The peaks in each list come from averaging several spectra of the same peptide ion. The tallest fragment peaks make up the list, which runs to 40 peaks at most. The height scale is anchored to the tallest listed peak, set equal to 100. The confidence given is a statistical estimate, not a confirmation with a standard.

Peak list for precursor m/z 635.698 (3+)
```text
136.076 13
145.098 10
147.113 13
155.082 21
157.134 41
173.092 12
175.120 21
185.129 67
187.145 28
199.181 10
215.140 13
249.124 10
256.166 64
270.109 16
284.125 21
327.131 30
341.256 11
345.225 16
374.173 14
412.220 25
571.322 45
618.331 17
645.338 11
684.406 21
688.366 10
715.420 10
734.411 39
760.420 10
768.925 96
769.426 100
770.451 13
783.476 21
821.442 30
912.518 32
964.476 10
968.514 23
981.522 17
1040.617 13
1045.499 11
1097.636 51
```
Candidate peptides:
#1 IAAIPGDGIGKEVLPEGIR (99%)
Mods: none
Chemical formula: C85H145N23O26
Intensity explained: 65%
Cleavages seen: 11 of 18
Protein match: D-malate dehydrogenase [decarboxylating] (dmlA, P76251)
Residues: 7-25
Taxon: Escherichia coli
Fragment assignments: {"PG internal": 155.082, "a2": 157.134, "y1": 175.120, "b2": 185.129, "b3": 256.166, "PGD internal": 270.109, "PEG internal": 284.125, "PGDG internal": 327.131, "y3": 345.225, "y5": 571.322, "y6": 684.406, "y15++": 768.925, "y15++ isotope": 769.426, "y7": 783.476, "y8": 912.518, "y9": 1040.617, "y10": 1097.636}

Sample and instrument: Source organism: Escherichia coli. Fragmented by HCD.